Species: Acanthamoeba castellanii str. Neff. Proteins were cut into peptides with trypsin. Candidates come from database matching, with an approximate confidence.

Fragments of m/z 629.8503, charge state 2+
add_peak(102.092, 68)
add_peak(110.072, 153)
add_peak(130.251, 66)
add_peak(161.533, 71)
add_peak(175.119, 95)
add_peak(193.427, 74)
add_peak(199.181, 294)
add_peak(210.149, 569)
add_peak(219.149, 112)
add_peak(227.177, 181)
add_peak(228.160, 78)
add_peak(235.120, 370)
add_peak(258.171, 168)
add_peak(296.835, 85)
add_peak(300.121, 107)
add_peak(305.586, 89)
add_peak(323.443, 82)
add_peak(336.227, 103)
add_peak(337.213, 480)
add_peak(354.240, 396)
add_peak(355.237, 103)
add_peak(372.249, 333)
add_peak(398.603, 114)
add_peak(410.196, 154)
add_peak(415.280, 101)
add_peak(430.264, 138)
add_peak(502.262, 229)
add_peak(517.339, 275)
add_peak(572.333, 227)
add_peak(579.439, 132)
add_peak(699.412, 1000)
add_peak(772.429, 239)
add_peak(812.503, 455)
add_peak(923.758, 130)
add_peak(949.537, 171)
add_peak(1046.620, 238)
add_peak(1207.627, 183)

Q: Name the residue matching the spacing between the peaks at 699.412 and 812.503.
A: With a residue mass of 113.084, leucine or isoleucine (L/I) matches the gap of 113.091.

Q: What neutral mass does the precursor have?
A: 1257.686 Da, from (m/z − 1.00728) × 2.

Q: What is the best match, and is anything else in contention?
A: DPPHIVIGTPGR [very strong, 98%]

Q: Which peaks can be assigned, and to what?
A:
ion	m/z
y1+	175.119
y7+	699.412
y8+	812.503
y10+	1046.620
y11++	572.333
b7+	772.429
imm(H)	110.072